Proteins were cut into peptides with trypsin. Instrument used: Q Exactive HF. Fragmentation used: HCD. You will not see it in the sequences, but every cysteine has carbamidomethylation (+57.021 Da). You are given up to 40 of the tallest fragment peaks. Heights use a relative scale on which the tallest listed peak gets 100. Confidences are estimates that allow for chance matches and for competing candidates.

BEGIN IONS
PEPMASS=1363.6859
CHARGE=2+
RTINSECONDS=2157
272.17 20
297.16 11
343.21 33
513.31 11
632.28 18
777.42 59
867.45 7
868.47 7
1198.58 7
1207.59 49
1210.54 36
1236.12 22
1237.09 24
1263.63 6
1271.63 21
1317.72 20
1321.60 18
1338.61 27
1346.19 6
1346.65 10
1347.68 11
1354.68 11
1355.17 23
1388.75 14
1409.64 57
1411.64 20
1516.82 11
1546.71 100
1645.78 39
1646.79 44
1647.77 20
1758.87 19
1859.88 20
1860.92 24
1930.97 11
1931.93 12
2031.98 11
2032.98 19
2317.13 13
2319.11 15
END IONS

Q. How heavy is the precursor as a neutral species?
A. 2725.357 Da, calculated as (m/z − 1.00728) × 2.

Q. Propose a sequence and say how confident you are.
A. AIAGPPSTTATLVHAQGTCDTYAVAPR (confidence 99%)

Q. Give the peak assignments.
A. y2 = 272.17 | y3 = 343.21 | y5 = 513.31 | y7 = 777.42 | b10 = 867.45 | y23-H2O++ = 1198.58 | y23++ = 1207.59 | y11 = 1210.54 | y24++ = 1236.12 | y25++ = 1271.63 | b14 = 1317.72 | y12-NH3 = 1321.60 | y12 = 1338.61 | p-H2O++ = 1354.68 | p-NH3++ = 1355.17 | b15 = 1388.75 | y13 = 1409.64 | b16 = 1516.82 | y14 = 1546.71 | y15 = 1645.78 | y15 isotope = 1646.79 | y16 = 1758.87 | y17 = 1859.88 | y18 = 1930.97 | b20-H2O = 1931.93 | y19 = 2031.98 | b21-H2O = 2032.98 | y22 = 2317.13

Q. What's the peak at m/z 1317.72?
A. At m/z 1317.72 the ion is b14, which denotes the first 14 residues (AIAGPPSTTATLVH), charge 1+.